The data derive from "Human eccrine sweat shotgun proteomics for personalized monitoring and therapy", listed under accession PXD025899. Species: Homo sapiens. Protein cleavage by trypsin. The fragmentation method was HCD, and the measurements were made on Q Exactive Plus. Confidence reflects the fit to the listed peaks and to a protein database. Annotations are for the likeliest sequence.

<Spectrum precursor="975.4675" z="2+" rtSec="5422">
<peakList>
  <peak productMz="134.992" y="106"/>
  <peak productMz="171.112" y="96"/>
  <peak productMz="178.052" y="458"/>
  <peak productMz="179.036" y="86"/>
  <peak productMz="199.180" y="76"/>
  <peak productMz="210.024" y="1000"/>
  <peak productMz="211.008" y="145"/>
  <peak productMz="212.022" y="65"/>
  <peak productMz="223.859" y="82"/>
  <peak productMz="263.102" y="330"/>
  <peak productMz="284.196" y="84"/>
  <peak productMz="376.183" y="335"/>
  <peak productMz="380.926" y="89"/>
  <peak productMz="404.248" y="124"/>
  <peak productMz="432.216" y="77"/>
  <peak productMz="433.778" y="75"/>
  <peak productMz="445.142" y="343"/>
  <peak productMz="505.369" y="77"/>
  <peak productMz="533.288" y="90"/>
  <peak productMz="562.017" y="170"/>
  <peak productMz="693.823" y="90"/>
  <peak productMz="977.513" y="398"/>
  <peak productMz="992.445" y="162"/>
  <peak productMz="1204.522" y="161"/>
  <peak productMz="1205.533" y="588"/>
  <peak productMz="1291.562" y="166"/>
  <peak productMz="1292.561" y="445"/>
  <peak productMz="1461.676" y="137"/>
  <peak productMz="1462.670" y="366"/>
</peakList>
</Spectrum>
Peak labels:
404.25: y4+
533.29: y5+ +E
992.45: y9+
1204.52: y11+ +PD
1291.56: y12+ +S
1461.68: y14+ +GL
263.10: b2+ +FD
376.18: b3+ +I
693.82: y13-H2O++
284.20: internal IIG
Suggested sequence: FDIIGLSPDSQEDESGIK, probable
Modified residues: none
Monoisotopic mass: 1948.9266 Da
Error: -3.1 ppm
Share of listed intensity explained: 26%
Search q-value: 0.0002
Protein match: Acyl-protein thioesterase 1 (LYPLA1, O75608)
Protein's organism: Homo sapiens
Specificity: one end was not made by the enzyme
Order taken from the database: F1-D2, G5-L6, P8-D9, S10-D13, S15-K18